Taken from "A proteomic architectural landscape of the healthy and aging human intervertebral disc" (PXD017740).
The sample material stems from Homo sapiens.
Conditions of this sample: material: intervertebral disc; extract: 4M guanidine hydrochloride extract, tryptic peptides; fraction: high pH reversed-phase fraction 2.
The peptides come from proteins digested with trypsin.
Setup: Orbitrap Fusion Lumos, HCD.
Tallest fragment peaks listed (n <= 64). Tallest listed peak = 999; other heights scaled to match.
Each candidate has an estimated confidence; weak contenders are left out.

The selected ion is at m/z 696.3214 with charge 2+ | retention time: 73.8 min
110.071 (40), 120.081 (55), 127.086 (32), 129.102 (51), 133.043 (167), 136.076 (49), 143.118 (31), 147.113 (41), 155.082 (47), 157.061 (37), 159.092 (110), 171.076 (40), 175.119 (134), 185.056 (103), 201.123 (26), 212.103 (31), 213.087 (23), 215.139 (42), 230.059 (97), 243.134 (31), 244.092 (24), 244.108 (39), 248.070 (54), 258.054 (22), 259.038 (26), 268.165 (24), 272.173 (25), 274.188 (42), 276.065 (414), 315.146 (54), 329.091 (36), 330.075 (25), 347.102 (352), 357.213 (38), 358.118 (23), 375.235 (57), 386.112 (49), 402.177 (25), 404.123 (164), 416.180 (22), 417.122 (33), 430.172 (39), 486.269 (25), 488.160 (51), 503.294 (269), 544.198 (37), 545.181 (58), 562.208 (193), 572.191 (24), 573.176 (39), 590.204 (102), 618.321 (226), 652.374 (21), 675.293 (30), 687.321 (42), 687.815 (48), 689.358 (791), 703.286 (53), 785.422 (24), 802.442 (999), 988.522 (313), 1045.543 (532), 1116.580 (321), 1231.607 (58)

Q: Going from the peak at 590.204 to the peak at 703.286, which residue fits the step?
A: The peaks are 113.082 apart, matching leucine or isoleucine (L/I) with residue mass 113.084.

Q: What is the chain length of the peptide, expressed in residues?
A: Residue count: 12.

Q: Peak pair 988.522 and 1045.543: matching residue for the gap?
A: The separation is 57.021, consistent with glycine (G) at residue mass 57.021.

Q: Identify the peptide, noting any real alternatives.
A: C(+57.02)DAGWLADQTVR, 0.99

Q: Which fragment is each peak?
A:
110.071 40 none
120.081 55 none
127.086 32 none
129.102 51 none
133.043 167 a1
136.076 49 none
143.118 31 none
147.113 41 none
155.082 47 none
157.061 37 none
159.092 110 immonium W
171.076 40 none
175.119 134 y1
185.056 103 none
201.123 26 int TV
212.103 31 none
213.087 23 none
215.139 42 none
230.059 97 none
243.134 31 none
244.092 24 int DQ
244.108 39 int GW
248.070 54 a2
258.054 22 b2-H2O
259.038 26 none
268.165 24 none
272.173 25 none
274.188 42 y2
276.065 414 b2
315.146 54 int AGW
329.091 36 b3-H2O
330.075 25 none
347.102 352 b3
357.213 38 none
358.118 23 none
375.235 57 y3
386.112 49 b4-H2O
402.177 25 none
404.123 164 b4
416.180 22 int ADQT
417.122 33 none
430.172 39 int DAGW
486.269 25 y4-NH3
488.160 51 none
503.294 269 y4
544.198 37 none
545.181 58 none
562.208 193 a5
572.191 24 b5-H2O
573.176 39 none
590.204 102 b5
618.321 226 y5
652.374 21 none
675.293 30 a6
687.321 42 precursor-H2O++
687.815 48 precursor-NH3++
689.358 791 y6
703.286 53 b6
785.422 24 y7-NH3
802.442 999 y7
988.522 313 y8
1045.543 532 y9
1116.580 321 y10
1231.607 58 y11

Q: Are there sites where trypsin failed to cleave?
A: No missed sites.